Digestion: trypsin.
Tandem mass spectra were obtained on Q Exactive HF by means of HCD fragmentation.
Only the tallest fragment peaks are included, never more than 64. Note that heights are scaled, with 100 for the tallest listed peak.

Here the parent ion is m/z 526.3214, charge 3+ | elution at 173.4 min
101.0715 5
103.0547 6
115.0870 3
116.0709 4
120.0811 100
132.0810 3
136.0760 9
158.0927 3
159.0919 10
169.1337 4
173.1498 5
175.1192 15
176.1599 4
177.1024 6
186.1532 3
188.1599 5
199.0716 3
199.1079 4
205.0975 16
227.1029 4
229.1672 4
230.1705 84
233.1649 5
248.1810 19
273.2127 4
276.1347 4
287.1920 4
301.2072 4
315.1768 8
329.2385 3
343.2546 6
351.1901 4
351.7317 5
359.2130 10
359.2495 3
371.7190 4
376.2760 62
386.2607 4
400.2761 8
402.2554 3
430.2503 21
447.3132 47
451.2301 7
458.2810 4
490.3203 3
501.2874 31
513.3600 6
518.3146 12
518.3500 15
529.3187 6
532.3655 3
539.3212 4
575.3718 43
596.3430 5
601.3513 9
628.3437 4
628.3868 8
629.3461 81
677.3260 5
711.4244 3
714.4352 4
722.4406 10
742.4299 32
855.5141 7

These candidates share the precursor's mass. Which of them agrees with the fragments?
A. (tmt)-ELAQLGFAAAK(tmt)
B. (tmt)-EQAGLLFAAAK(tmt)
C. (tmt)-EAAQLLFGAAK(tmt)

C; (tmt)-EAAQLLFGAAK(tmt). Series b and y, matched ions: 4 for A, 4 for B and 11 for C.

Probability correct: 99%
Peak assignments: {"Imm-Q": 101.07, "Imm-F": 120.08, "int FG-CO": 177.10, "int FG": 205.10, "cleaved tag": 230.17, "int FGA": 276.13, "b1": 359.21, "y1-NH3": 359.25, "y1": 376.28, "a2": 402.26, "b2": 430.25, "y2": 447.31, "b3": 501.29, "y3": 518.35, "y4": 575.37, "a4": 601.35, "b4": 629.35, "a5": 714.44, "y5": 722.44, "b5": 742.43, "b6": 855.51}